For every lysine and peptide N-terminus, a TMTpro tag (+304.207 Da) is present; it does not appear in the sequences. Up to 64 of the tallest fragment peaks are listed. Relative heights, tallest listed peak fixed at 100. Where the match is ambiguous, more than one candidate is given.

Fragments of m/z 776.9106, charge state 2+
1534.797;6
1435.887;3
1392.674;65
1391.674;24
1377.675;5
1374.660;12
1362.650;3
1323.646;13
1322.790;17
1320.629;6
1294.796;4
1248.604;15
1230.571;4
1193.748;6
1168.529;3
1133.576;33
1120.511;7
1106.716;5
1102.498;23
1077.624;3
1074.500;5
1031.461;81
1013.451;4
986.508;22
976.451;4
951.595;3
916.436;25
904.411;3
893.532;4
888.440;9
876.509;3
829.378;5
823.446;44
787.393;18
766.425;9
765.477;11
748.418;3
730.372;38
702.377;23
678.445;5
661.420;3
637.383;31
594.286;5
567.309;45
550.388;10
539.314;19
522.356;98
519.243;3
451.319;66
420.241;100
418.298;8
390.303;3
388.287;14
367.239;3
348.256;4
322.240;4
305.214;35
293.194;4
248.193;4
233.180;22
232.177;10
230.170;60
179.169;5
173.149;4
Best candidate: DFYGEDAK
How sure: almost certain, 99%
Modified residues: only the fixed ones; Precursor error: +0.0 ppm; Share of listed intensity explained: 64%; Bond coverage: 7 of 7; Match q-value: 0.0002; Protein match: Aldehyde dehydrogenase, dimeric NADP-preferring (Aldh3a1, P47739); Residues: 270-277; Protein's organism: Mus musculus; Precursor neutral mass: 1551.807 Da; Order not fixed by the main ion series: none
Explained peaks: y1 +K = 451.319, y2 +A = 522.356, y3 +D = 637.383, y4 +E = 766.425, y5 +G = 823.446, y6 +Y = 986.508, y7 +F = 1133.576, b1 +D = 420.241, b2 +F = 567.309, b3 +Y = 730.372, b4 +G = 787.393, b5 +E = 916.436, b6 +D = 1031.461, b7 +A = 1102.498, y4-H2O = 748.418, b6-H2O = 1013.451, a2 = 539.314, a3 = 702.377, a5 = 888.440, a7 = 1074.500, whole tag = 305.214

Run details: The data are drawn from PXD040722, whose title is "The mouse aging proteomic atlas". Sample: Mus musculus. The sample: strain: C57BL/6J; genotype: wild type; mixed in run: ages 6, 15, 24 and 30 months. Digestion protease: trypsin. These spectra were measured on Orbitrap Fusion Lumos.